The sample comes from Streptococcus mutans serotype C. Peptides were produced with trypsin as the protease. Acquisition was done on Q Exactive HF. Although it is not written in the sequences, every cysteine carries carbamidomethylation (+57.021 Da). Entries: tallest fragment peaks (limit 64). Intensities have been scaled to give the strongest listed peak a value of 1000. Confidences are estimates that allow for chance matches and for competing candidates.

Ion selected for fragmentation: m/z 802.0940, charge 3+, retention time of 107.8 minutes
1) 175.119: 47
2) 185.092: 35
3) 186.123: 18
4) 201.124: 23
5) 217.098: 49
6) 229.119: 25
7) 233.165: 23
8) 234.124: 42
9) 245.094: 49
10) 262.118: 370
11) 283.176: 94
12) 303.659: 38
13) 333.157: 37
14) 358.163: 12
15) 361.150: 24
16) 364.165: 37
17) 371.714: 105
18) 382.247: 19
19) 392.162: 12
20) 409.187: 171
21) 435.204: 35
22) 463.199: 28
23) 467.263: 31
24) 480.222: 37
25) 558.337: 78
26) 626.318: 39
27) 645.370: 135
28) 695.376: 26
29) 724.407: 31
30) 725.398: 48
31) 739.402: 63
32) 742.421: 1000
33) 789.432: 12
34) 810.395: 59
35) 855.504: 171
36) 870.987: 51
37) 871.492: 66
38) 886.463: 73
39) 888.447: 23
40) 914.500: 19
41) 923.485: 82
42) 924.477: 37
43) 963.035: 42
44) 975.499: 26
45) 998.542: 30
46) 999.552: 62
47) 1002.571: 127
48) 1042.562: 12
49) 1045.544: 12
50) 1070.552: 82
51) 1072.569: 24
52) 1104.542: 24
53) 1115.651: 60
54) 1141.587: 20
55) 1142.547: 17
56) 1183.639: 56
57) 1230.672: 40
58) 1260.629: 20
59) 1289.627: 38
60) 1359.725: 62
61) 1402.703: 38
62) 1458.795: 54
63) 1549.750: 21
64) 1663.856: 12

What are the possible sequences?
1. FNFAPSPGKVEDLFLPSGGVGLR (confidence 99%)

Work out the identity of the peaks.
742.421: y8, 262.118: b2, 409.187: b3, 855.504: y9, 645.370: y7, 1002.571: y10, 371.714: y8^2+, 283.176: internal-PGK, 558.337: y6, 871.492: y17^2+ 13C, 1359.725: y13, 1115.651: y11, 1458.795: y14, 870.987: y17^2+, 245.094: b2-17, 725.398: y8-17, 175.119: y1, 234.124: a2, 963.035: y19^2+, 1230.672: y12, 626.318: internal-PGKVED, 1289.627: b12, 1402.703: b13, 333.157: internal-NFA, 480.222: b4, 185.092: internal-PS, 724.407: y8-18, 467.263: internal-PSPGK, 998.542: y20^2+, 463.199: b4-17, 229.119: internal-VE, 201.124: internal-VE-28, 1549.750: b14, 914.500: y18^2+, 382.247: internal-PGKV, 186.123: internal-GK, 358.163: internal-EDL, 1045.544: b10, 392.162: b3-17

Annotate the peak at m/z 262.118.
Ion b2 is the peak at m/z 262.118: the first 2 residues (FN), charge 1+.